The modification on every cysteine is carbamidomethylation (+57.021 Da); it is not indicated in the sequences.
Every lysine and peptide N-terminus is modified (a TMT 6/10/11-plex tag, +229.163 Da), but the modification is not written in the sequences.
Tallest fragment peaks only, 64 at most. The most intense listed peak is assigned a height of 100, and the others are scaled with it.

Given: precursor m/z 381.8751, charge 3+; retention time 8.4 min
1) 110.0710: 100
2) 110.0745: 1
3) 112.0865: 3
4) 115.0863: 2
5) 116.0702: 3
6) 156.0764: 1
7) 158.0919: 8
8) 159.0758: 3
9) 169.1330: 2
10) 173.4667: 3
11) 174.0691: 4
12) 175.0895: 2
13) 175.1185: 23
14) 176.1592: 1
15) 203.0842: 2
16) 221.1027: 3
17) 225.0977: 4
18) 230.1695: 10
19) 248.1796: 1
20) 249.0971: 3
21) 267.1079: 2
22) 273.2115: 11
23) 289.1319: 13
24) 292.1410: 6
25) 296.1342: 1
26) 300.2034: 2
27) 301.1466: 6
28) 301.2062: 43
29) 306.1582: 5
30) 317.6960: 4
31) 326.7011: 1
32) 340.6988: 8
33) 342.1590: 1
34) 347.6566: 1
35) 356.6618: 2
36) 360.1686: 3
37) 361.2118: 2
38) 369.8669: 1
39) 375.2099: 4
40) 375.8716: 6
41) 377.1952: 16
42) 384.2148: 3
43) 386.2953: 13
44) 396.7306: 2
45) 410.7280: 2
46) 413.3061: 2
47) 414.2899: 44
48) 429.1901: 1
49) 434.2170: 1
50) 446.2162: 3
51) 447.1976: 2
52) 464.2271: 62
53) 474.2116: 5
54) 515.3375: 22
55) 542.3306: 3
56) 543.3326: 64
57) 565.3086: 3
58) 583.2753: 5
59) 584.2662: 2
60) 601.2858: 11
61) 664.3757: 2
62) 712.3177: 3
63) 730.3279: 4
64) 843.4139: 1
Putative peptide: ALEHSAMR
Reliability: very high, 99%
Theoretical neutral mass: 1142.6069 Da
Precursor error: -3.0 ppm
Bond coverage: 7 of 7
Taxon: Chaetomium thermophilum
Neutral mass: 1142.603 Da
Order not fixed by the main ion series: none
Fragment ions: 110.0710 imm. H | 112.0865 imm. R-NH3 | 158.0919 y1-NH3 | 159.0758 SA internal | 175.0895 AM-CO internal | 175.1185 y1 | 203.0842 AM internal | 225.0977 HS internal | 230.1695 cleaved tag | 249.0971 EH-H2O internal | 267.1079 EH internal | 273.2115 a1 | 289.1319 y2-NH3 | 292.1410 y5-H2O 2+ | 296.1342 HSA internal | 301.1466 y5 2+ | 301.2062 b1 | 306.1582 y2 | 340.6988 b4 2+ | 356.6618 y6-H2O 2+ | 360.1686 y3-NH3 | 375.2099 b5-H2O 2+ | 375.8716 precursor-H2O 3+ | 377.1952 y3 | 384.2148 b5 2+ | 386.2953 a2 | 410.7280 b6-H2O 2+ | 414.2899 b2 | 446.2162 y4-H2O | 447.1976 y4-NH3 | 464.2271 y4 | 515.3375 a3 | 543.3326 b3 | 583.2753 y5-H2O | 601.2858 y5 | 712.3177 y6-H2O | 730.3279 y6 | 843.4139 y7

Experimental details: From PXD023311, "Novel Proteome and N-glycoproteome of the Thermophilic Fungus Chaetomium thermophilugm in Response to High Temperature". Material from Thermochaetoides thermophila was analysed. The proteins underwent trypsin digestion. Mass spectrometer: Q Exactive Plus. Fragmentation method: HCD.